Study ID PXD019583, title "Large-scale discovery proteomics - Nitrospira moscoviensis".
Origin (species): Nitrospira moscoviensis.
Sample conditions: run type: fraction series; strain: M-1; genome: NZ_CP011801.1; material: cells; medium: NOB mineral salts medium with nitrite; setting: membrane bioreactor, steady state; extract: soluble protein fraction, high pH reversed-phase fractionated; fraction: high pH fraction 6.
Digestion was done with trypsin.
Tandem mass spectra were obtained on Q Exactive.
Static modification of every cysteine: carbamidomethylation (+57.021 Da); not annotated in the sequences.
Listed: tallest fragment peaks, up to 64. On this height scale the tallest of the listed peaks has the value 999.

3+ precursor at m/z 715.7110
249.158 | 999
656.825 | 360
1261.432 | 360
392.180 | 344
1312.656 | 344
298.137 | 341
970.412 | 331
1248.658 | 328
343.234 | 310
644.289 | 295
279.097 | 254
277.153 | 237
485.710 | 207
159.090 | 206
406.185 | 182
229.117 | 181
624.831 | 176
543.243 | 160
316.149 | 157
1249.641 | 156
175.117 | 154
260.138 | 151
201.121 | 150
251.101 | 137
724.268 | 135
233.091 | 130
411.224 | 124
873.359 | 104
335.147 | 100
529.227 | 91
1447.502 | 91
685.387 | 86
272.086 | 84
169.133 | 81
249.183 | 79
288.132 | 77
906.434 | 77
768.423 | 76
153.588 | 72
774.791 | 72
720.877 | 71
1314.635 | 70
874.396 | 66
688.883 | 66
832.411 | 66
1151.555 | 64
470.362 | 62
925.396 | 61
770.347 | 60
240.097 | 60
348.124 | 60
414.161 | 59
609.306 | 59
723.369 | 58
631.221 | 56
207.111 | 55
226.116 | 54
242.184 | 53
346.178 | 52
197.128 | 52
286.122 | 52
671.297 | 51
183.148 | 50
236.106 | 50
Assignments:
249.158 → a2
277.153 → b2
298.137 → int AEP
316.149 → int DLS
343.234 → y3
392.180 → b3
624.831 → y13-CH4SO++
656.825 → y13++
685.387 → y7
720.877 → y14++
768.423 → y15-H2O++
832.411 → y8
1248.658 → y13-CH4SO
1312.656 → y13
Shortlist: {"YLDLSIKPPSAQM[+15.9949]AAAEPVK": "90%"}
Modifications: oxidation on M13
Chemical formula: C96H157N23O30S
Explained intensity: 41%
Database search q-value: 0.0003
Observed mass: 2144.111 Da
Order not shown by the fragments: Y1-L2, L4-I6, P8-Q12, A14-E17, P18-K20